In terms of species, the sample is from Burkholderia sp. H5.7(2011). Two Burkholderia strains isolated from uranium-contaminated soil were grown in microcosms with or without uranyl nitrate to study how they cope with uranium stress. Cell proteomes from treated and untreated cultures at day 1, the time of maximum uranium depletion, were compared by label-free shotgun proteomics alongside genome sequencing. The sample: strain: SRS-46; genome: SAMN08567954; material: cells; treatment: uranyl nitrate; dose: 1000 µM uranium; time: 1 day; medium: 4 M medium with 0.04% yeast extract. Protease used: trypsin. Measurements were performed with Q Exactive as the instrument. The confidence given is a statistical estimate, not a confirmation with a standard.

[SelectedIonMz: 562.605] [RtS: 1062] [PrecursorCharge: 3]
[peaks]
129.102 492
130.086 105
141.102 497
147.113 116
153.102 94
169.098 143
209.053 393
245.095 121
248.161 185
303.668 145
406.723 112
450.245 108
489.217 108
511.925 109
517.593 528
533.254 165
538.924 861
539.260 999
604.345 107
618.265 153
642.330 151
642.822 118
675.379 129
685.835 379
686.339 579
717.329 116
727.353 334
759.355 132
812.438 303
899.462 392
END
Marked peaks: y1 at 147.113 | y2 at 248.161 | y5 at 604.345 | y6 at 675.379 | y7 at 812.438 | y7(2+) at 406.723 | y8 at 899.462 | y8(2+) at 450.245 | y12(2+) at 642.330 | y13(2+) at 685.835 | y14(2+) at 759.355 | y15(3+) at 538.924 | b2 at 169.098 | y1-H2O at 129.102 | y1-NH3 at 130.086 | a2 at 141.102 | y15(3+) isotope at 539.260 | y13(2+) isotope at 686.339
Interpretation: APM(ox)SGNNVSHANNKTK (confidence 0.99)
Formula: C67H112N24O25S | Bonds covered: 10 of 15 | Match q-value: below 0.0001 | Measured neutral mass: 1684.793 Da | Residues whose order the peaks leave open: G5-V8, N12-K14